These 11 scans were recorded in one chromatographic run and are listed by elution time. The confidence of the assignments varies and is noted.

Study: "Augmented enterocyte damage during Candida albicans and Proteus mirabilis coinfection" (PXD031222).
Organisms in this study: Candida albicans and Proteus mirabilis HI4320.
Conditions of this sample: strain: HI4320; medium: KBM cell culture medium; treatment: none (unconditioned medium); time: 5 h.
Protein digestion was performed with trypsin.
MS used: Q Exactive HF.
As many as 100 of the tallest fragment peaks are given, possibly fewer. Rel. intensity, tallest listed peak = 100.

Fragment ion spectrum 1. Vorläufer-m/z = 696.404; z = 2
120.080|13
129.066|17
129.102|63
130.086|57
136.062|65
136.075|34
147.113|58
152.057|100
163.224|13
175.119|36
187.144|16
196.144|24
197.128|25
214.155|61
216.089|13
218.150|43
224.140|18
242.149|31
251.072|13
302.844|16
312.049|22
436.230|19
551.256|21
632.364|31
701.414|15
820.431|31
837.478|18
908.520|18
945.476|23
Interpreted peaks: 147.113 -> y1; 218.150 -> y2; 837.478 -> y9; 908.520 -> y10; 632.364 -> y13++; 242.149 -> b2; 129.102 -> y1-H2O; 130.086 -> y1-NH3; 224.140 -> b2-H2O; 945.476 -> b10-NH3; 214.155 -> a2
Top hit: QIIEAHGGVGVIAK [90%]
Modified residues: none | Chemical formula: C62H106N18O18 | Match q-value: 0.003 | Protein match: DNA-binding prophage protein (PMI2090, B4F1A0) | Residues: 60-73

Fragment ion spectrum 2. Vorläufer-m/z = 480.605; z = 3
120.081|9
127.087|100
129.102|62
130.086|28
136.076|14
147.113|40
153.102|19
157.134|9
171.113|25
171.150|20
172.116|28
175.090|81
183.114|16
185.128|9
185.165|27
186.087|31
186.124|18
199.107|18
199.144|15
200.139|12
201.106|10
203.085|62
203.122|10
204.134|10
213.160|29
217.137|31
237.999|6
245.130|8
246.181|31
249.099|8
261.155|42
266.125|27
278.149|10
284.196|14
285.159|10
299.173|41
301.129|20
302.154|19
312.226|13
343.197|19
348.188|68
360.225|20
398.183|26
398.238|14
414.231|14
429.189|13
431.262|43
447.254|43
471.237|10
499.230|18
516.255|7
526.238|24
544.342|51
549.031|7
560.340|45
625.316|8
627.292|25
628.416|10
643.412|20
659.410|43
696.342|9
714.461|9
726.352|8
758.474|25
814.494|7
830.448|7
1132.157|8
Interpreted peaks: 147.113 -> y1; 246.181 -> y2; 360.225 -> y3; 431.262 -> y4; 544.342 -> y5; 643.412 -> y6; 714.461 -> y7; 199.107 -> b2; 499.230 -> b4; 627.292 -> b5; 726.352 -> b6; 129.102 -> y1-H2O; 130.086 -> y1-NH3; 343.197 -> y3-NH3; 414.231 -> y4-NH3; 171.113 -> a2; 471.237 -> a4; 284.196 -> int. AVI; 299.173 -> int. QVA; 398.183 -> int. PYH; 398.238 -> int. QVAV; 429.189 -> int. YHQ; 526.238 -> int. PYHQ; 696.342 -> int. PYHQVA; 136.076 -> imm. Y
Top hit: TPYHQVAVIANVK [99%]
Modified residues: none | Chemical formula: C66H106N18O18 | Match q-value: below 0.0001 | Protein match: 2-octaprenyl-6-methoxyphenol hydroxylase (ubiH, B4F0P1) | Residues: 178-190
Likely co-fragmented peptide: AMVVLVSGGK, 2+, precursor 480.78. Ions: 203.085 -> b2; 204.134 -> y2; 261.155 -> y3; 302.154 -> b3; 348.188 -> y4; 447.254 -> y5; 560.340 -> y6; 659.410 -> y7; 758.474 -> y8

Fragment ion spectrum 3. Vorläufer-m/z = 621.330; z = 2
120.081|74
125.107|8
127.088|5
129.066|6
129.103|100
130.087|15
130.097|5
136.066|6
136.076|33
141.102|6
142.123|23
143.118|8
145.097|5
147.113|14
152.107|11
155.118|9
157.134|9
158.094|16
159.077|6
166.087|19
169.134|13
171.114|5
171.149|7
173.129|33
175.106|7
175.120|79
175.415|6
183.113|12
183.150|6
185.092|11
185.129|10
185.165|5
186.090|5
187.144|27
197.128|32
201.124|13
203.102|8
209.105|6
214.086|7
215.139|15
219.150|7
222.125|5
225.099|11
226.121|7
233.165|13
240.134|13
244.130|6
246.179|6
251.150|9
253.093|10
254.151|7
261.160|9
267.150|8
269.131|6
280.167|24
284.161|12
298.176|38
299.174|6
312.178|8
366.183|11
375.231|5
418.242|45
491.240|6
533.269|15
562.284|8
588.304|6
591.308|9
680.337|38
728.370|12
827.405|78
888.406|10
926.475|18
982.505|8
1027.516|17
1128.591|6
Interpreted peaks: 175.120 -> y1; 418.242 -> y3; 533.269 -> y4; 680.337 -> y5; 827.405 -> y6; 926.475 -> y7; 1027.516 -> y8; 215.139 -> b2; 158.094 -> y1-NH3; 197.128 -> b2-H2O; 298.176 -> b3-H2O; 187.144 -> a2; 173.129 -> int. TV-CO; 183.113 -> int. TV-H2O; 185.092 -> int. TT-H2O; 201.124 -> int. TV; 203.102 -> int. TT; 244.130 -> int. DK; 120.081 -> imm. F
Top hit: LTTVFFDKDR [99%]
Modified residues: none | Chemical formula: C57H88N14O17 | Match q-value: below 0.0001 | Protein match: Conjugal transfer protein (pilX4, B1VJ47) | Residues: 584-593

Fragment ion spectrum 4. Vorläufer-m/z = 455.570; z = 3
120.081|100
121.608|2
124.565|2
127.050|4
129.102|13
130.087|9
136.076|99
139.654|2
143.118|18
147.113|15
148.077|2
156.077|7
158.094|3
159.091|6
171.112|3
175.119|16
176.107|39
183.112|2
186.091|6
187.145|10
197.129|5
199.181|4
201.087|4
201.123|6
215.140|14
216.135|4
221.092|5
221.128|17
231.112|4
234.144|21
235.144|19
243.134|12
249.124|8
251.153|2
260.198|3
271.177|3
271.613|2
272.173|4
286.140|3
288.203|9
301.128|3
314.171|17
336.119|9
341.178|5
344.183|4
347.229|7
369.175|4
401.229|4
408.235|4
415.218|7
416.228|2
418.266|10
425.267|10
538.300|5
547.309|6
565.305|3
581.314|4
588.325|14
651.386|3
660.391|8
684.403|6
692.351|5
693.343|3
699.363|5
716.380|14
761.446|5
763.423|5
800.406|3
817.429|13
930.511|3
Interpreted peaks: 175.119 -> y1; 288.203 -> y2; 425.267 -> y3; 588.325 -> y4; 716.380 -> y5; 817.429 -> y6; 930.511 -> y7; 158.094 -> y1-NH3; 271.177 -> y2-NH3; 408.235 -> y3-NH3; 699.363 -> y5-NH3; 800.406 -> y6-NH3; 235.144 -> a2; 286.140 -> int. GDL; 336.119 -> int. YGD; 136.076 -> imm. Y
Top hit: VYGDLTQYHLR [99%]
Modified residues: none | Chemical formula: C62H93N17O18 | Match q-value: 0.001 | Protein match: Phosphotransferase/phosphoserine phosphatase (PMI2382, B4EW70) | Residues: 173-183

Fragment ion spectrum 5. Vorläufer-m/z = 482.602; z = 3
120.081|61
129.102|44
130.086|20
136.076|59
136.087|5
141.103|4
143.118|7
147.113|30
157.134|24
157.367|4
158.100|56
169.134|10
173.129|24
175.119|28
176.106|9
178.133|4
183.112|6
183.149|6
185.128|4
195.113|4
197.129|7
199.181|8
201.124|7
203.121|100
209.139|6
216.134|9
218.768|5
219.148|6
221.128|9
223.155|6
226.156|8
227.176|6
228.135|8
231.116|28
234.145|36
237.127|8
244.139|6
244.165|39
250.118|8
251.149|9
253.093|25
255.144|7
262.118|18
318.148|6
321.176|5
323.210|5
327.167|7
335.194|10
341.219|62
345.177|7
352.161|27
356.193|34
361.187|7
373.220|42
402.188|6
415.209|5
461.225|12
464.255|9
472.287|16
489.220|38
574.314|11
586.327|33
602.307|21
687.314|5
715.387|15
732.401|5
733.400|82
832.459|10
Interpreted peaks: 147.113 -> y1; 244.165 -> y2; 341.219 -> y3; 253.093 -> b2; 352.161 -> b3; 489.220 -> b4; 602.307 -> b5; 715.387 -> b6; 129.102 -> y1-H2O; 130.086 -> y1-NH3; 226.156 -> y2-H2O; 461.225 -> a4; 136.076 -> imm. Y
Top hit: DHVHLLINYPPK [99%]
Modified residues: none | Chemical formula: C68H104N18O17 | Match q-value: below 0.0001
Likely co-fragmented peptide: MVFNVPTR, 2+, precursor 482.26. Ions: 175.119 -> y1; 231.116 -> b2; 373.220 -> y3; 472.287 -> y4; 586.327 -> y5; 733.400 -> y6

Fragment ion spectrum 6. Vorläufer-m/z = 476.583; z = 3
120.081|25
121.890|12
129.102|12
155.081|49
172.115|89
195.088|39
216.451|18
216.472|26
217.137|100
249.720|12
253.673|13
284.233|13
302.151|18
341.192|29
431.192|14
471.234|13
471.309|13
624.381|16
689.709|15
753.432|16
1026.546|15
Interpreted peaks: 341.192 -> y3; 624.381 -> y6; 753.432 -> y7; 129.102 -> y1-H2O; 217.137 -> a2; 302.151 -> int. PGF; 431.192 -> int. PGFE; 120.081 -> imm. F
Top hit: MIPGFEEGLIGHK [90%]
Modified residues: none | Chemical formula: C65H102N16O18S | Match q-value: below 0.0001 | Protein match: Trigger factor (tig, B4EU52) | Residues: 194-206

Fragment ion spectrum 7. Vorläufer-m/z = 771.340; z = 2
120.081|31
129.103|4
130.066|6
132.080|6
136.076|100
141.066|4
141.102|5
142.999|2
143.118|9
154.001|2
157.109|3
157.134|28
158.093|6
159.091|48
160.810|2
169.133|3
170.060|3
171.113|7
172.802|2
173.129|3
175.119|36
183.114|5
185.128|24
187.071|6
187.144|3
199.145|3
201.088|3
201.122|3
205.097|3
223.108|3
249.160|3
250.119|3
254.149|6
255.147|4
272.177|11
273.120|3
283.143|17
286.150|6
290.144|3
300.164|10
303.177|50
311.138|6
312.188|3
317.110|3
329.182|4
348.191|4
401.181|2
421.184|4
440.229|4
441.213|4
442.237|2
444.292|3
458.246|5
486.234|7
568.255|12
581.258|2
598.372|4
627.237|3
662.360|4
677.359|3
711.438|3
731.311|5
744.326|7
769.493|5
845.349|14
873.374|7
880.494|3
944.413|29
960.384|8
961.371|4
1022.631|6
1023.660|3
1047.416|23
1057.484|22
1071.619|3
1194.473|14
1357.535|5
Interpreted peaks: 175.119 -> y1; 290.144 -> y2; 421.184 -> y3; 568.255 -> y4; 731.311 -> y5; 845.349 -> y6; 960.384 -> y7; 1047.416 -> y8; 1194.473 -> y9; 1357.535 -> y10; 185.128 -> b2; 348.191 -> b3; 157.109 -> y1-H2O; 158.093 -> y1-NH3; 273.120 -> y2-NH3; 157.134 -> a2; 283.143 -> int. YF-CO; 311.138 -> int. YF; 317.110 -> int. SDN; 120.081 -> imm. F; 136.076 -> imm. Y
Top hit: ALYFSDNYFMDR [99%]
Modified residues: none | Chemical formula: C71H96N16O21S | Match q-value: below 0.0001 | Protein match: Conjugal transfer protein (taxB, B1VJ57) | Residues: 559-570
Likely co-fragmented peptide: ADLWLAEYYDQR, 2+, precursor 771.86. Ions: 187.071 -> b2; 303.177 -> y2; 486.234 -> b4; 744.326 -> y5; 873.374 -> y6; 944.413 -> y7; 1057.484 -> y8

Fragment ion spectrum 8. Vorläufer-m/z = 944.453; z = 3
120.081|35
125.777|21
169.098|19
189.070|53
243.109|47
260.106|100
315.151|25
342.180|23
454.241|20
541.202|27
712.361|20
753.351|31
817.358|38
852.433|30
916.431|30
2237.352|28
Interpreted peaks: 817.358 -> y7; 916.431 -> y8; 189.070 -> b2; 260.106 -> b3; 753.351 -> y7-CH4SO; 243.109 -> int. NQ
Top hit: MGAMATINQVLDQETAQLVAEEM(+15.99)GHK [60%]; other [40%]

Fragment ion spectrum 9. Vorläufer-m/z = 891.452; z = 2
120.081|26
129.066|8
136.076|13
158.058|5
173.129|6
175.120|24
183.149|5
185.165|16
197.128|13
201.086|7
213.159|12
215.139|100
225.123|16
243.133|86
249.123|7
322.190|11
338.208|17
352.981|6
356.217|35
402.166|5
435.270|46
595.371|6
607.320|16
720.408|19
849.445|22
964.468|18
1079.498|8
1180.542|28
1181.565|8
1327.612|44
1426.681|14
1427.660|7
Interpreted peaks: 175.120 -> y1; 322.190 -> y2; 435.270 -> y3; 607.320 -> y5; 720.408 -> y6; 849.445 -> y7; 964.468 -> y8; 1079.498 -> y9; 1180.542 -> y10; 1327.612 -> y11; 1426.681 -> y12; 243.133 -> b2; 356.217 -> b3; 225.123 -> b2-H2O; 338.208 -> b3-H2O; 215.139 -> a2; 185.165 -> int. LV-CO; 213.159 -> int. LV; 249.123 -> int. FT; 120.081 -> imm. F
Top hit: EILVFTDDEIGDIFR [99%]
Modified residues: none | Chemical formula: C81H124N18O27 | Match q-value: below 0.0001 | Protein match: Methyl-accepting chemotaxis protein (PMI1665, B4EYQ0) | Residues: 241-255

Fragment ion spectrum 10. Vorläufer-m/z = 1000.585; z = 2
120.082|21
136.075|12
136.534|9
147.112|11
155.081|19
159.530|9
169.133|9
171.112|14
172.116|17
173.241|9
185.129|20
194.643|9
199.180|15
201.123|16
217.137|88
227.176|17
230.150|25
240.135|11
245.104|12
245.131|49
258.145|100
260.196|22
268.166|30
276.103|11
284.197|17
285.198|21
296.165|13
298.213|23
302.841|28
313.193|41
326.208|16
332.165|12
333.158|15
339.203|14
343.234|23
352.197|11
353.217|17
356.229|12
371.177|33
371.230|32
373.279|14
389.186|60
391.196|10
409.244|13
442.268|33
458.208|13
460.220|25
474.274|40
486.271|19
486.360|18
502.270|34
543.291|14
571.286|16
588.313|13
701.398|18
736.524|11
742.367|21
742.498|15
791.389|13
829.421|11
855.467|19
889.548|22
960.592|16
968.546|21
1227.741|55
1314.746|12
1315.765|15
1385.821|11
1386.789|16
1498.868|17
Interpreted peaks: 147.112 -> y1; 260.196 -> y2; 373.279 -> y3; 486.360 -> y4; 889.548 -> y8; 960.592 -> y9; 1227.741 -> y12; 1385.821 -> y14; 245.131 -> b2; 332.165 -> b3; 389.186 -> b4; 502.270 -> b5; 371.177 -> b4-H2O; 217.137 -> a2; 474.274 -> a5; 240.135 -> int. ISG-H2O; 258.145 -> int. ISG; 268.166 -> int. PGI; 284.197 -> int. GIL; 298.213 -> int. ILA; 333.158 -> int. FGQ; 339.203 -> int. PGIA; 371.230 -> int. ISGI; 486.271 -> int. PGIAF; 543.291 -> int. PGIAFG; 120.082 -> imm. F
Top hit: MISGILASPGIAFGQALLLK [99%]
Modified residues: none | Chemical formula: C93H158N22O24S | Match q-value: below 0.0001 | Protein match: Phosphoenolpyruvate-protein phosphotransferase (ptsI, B4EZR7) | Residues: 1-20

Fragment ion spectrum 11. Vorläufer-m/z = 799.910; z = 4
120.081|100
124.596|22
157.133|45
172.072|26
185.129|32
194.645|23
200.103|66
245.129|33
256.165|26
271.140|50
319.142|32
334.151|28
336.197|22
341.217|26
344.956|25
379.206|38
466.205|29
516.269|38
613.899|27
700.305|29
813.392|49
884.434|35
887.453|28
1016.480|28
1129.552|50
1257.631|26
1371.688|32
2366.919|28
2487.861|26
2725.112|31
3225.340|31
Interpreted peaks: 379.206 -> y3; 516.269 -> y4; 887.453 -> y7; 1016.480 -> y8; 1129.552 -> y9; 1257.631 -> y10; 466.205 -> b4; 700.305 -> b6; 813.392 -> b7; 884.434 -> b8; 334.151 -> b3-H2O; 157.133 -> int. LA-CO; 172.072 -> int. GN; 185.129 -> int. LA; 200.103 -> int. AQ; 256.165 -> int. AAI; 271.140 -> int. AQA; 319.142 -> int. FGN; 341.217 -> int. VLQ; 120.081 -> imm. F
Top hit: HDVNFSLAQAAIAAFGNVLQIEEEIHGFR [90%]
Modified residues: none | Chemical formula: C144H218N40O43 | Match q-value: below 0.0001 | Protein match: Peroxidase (PMI1836, B4EZS4) | Residues: 103-131